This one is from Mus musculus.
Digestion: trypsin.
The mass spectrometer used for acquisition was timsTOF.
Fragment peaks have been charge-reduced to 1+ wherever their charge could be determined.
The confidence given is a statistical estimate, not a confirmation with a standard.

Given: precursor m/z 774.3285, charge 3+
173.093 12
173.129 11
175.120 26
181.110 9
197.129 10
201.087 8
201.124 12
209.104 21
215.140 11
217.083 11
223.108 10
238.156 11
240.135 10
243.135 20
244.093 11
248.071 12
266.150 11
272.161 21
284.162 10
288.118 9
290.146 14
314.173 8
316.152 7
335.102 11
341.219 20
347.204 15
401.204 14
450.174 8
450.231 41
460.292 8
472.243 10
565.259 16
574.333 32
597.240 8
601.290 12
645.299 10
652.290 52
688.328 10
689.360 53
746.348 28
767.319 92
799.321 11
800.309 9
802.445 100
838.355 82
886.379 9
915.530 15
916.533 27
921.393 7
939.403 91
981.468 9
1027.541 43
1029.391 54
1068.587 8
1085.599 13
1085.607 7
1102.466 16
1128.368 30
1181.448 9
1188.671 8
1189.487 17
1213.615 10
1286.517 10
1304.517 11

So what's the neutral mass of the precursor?
Multiplying (m/z − 1.00728) by 3 gives a neutral mass of 2319.964 Da.

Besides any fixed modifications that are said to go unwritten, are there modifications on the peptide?
Modifications to report: none.

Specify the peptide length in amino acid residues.
Its length is 22 residues.

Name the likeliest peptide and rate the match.
SALEAESESLDSYTADSDSTSR
ID confidence: good

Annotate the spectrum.
| m/z | ion |
|---|---|
| 767.319 | y7 |
| 939.403 | y9 |
| 838.355 | y8 |
| 652.290 | y6 |
| 450.231 | y4 |
| 175.120 | y1 |
| 272.161 | b3 |
| 243.135 | internal-LE |
| 1189.487 | y11 |
| 565.259 | y5 |
| 1102.466 | y10 |
| 401.204 | b4 |
| 173.093 | internal-TA |
| 601.290 | b6 |
| 201.124 | internal-SL |
| 215.140 | internal-LE-CO |
| 1304.517 | y12 |
| 173.129 | internal-SL-CO |
| 217.083 | internal-ES |
| 1286.517 | y12-H2O |
| 472.243 | b5 |
| 288.118 | internal-AES |
| 886.379 | b9-H2O |
| 314.173 | internal-ALE |
| 201.087 | internal-EA |
| 316.152 | internal-SLD |
| 921.393 | y9-H2O |

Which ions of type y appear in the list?
y1, y4, y5, y6, y7, y8, y9, y10, y11 and y12.

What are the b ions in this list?
b3, b4, b5 and b6.